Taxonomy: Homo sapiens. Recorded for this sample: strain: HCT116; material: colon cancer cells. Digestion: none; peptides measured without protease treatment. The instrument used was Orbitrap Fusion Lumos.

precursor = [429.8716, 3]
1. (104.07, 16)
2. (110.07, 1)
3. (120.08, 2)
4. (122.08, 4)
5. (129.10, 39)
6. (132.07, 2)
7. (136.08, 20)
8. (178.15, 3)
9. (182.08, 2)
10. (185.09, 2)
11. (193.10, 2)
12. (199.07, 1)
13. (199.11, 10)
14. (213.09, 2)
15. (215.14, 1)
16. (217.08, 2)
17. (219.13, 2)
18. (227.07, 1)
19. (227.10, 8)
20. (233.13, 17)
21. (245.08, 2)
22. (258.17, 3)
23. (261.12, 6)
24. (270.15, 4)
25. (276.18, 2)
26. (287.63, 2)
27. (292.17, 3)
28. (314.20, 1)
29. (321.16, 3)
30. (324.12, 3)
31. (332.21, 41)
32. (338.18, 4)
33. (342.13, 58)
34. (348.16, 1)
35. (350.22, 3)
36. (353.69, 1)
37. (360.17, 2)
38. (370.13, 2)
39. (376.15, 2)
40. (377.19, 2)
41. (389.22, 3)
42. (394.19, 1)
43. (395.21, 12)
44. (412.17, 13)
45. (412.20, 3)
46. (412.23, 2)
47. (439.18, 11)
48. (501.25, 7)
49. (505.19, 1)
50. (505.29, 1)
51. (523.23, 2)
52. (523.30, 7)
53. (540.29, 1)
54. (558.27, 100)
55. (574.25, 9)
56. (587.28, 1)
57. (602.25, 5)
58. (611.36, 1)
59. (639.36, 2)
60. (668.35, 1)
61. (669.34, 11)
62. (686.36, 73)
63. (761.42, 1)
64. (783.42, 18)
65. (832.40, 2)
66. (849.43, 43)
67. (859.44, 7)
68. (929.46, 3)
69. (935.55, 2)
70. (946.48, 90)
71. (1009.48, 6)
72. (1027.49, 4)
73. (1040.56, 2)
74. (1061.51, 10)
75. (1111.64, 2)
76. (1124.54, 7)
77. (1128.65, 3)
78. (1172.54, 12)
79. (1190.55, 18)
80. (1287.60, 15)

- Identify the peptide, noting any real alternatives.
  - PEDPYKGYRY - 0.99

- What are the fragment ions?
  136.08	immonium Y
182.08	y1+
185.09	internal DP-CO
199.11	a2+
213.09	internal DP
217.08	internal ED-CO
227.07	internal ED-H2O
227.10	b2+
233.13	internal PY-CO
245.08	internal ED
261.12	internal PY
292.17	internal YK
321.16	y2-NH3+
324.12	b3-H2O+
338.18	y2+
342.13	b3+
376.15	internal DPY
377.19	internal GYR
389.22	internal PYK
394.19	b7++
439.18	b4+
501.25	y3+
505.19	internal EDPY
505.29	internal KGYR
558.27	y4+
574.25	a5+
602.25	b5+
669.34	y5-NH3+
686.36	y5+
832.40	y6-NH3+
849.43	y6+
929.46	y7-NH3+
946.48	y7+
1061.51	y8+
1172.54	y9-H2O+
1190.55	y9+
1287.60	precursor+

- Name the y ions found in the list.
  y1, y2, y3, y4, y5, y6, y7, y8 and y9.